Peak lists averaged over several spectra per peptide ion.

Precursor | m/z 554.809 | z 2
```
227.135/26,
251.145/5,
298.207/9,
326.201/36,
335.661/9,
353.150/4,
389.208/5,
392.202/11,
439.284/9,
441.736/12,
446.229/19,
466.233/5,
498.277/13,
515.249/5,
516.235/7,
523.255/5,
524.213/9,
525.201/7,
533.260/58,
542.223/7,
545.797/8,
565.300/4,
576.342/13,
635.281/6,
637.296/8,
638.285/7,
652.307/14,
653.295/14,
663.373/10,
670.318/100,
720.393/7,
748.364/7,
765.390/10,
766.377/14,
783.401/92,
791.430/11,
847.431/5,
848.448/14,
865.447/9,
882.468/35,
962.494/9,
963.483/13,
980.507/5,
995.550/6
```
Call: [Acetyl]-ALVLHSGAGNK [very strong]
Mods: acetylation on the N-terminus
Elemental formula: C48H81N15O15
Calculated monoisotopic mass: 1107.6037 Da
Order not shown by the fragments: none
Peak annotations: b2 (227.135) | internal-LH (251.145) | a3 (298.207) | b3 (326.201) | y7++ (335.661) | internal-HSGA (353.150) | y4 (389.208) | y8++ (392.202) | b4 (439.284) | y9++ (441.736) | y5 (446.229) | y10++ (498.277) | y6-H2O (515.249) | y6-NH3 (516.235) | y6 (533.260) | precursor-H2O++ (545.797) | b5 (576.342) | y7-H2O (652.307) | y7-NH3 (653.295) | b6 (663.373) | y7 (670.318) | b7 (720.393) | y8-H2O (765.390) | y8-NH3 (766.377) | y8 (783.401) | b8 (791.430) | b9 (848.448) | y9-NH3 (865.447) | y9 (882.468) | b10 (962.494) | y10 (995.550)

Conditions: The analysed material came from Zea mays. Fragmentation | CID.